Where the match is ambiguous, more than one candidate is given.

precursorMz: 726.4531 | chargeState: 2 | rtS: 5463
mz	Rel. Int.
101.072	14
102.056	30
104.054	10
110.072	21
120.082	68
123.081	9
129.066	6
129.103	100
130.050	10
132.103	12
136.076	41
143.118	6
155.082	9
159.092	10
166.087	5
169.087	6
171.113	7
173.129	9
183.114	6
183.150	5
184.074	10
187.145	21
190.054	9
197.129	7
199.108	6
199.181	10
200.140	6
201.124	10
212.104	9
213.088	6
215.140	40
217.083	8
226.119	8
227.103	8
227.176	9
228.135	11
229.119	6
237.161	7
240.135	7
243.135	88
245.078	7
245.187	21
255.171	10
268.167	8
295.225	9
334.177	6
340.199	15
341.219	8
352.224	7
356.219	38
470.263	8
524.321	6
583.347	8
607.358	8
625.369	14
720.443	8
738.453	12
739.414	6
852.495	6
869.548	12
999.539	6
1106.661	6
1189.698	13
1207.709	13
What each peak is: 132.103 (y1 +I); 245.187 (y2 +I); 869.548 (y8); 243.135 (b2 +IE); 356.219 (b3 +I); 583.347 (b5 +LN); 1106.661 (b10); 1207.709 (b11 +T); 227.176 (y2-H2O); 1189.698 (b11-H2O); 215.140 (a2); 340.199 (PNK internal); 341.219 (ILN internal); 470.263 (EILN internal); 524.321 (PNKIA internal); 625.369 (PNKIAT internal); 102.056 (immonium E)
Proposed sequence: IEILNPNKIATII 0.99
PTMs: none; Molecular formula: C67H118N16O19; Mass error: +10.8 ppm; Share of listed intensity explained: 37%; Protein match: Lactoylglutathione lyase (Glo1, Q9CPU0); Species: Mus musculus; Precursor neutral mass: 1450.892 Da; Stretches of unproven order: I1-E2, L4-N5, P6-A10

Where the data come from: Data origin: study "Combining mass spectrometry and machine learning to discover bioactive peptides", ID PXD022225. The sample is from Mus musculus. Heat-stabilized tissue extracted with 0.5% acetic acid or 6 M urea, 10 kDa MWCO filtration, C8 StageTips, no reduction/alkylation; nano-LC C18 160 min gradient on Q Exactive/QE HF, top6 HCD DDA. No enzymatic digestion preceded the measurement of these peptides. The fragmentation method was HCD.